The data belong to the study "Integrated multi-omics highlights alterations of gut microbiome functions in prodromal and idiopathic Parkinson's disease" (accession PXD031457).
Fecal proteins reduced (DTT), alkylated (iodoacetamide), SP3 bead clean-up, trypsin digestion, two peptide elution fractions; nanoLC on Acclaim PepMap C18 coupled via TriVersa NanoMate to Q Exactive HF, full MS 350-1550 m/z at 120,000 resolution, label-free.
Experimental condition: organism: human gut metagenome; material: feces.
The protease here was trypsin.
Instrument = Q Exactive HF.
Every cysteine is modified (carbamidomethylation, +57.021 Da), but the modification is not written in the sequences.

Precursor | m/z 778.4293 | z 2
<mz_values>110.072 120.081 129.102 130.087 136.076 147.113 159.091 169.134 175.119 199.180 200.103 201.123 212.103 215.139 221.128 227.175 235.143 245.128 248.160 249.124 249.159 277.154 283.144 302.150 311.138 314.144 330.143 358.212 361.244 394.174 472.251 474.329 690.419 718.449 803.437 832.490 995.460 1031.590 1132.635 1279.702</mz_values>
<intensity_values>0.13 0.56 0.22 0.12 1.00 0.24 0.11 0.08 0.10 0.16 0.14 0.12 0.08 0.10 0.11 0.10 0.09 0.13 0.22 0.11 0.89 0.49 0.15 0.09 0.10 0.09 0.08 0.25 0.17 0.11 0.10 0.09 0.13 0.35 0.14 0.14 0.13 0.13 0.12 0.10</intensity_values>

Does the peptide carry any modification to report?
Modifications to report: none.

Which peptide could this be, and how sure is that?
IYFTAQNPFIITK - very high, 99%

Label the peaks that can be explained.
147.113: y1 | 248.160: y2 | 361.244: y3 | 474.329: y4 | 718.449: y6 | 832.490: y7 | 1031.590: y9 | 1132.635: y10 | 1279.702: y11 | 277.154: b2 | 129.102: y1-H2O | 130.087: y1-NH3 | 249.159: a2 | 199.180: int. II-CO | 200.103: int. AQ | 212.103: int. NP | 215.139: int. IT | 221.128: int. FT-CO | 227.175: int. II | 245.128: int. PF | 249.124: int. FT | 283.144: int. YF-CO | 311.138: int. YF | 314.144: int. AQN | 358.212: int. PFI | 472.251: int. NPFI | 120.081: F immonium | 136.076: Y immonium

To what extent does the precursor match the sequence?
Against the calculated m/z of 778.4296, the error is -0.4 ppm.

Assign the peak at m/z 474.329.
m/z 474.329 is assigned as y4, that is, the last 4 residues (IITK), charge 1+.

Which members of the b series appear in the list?
b2.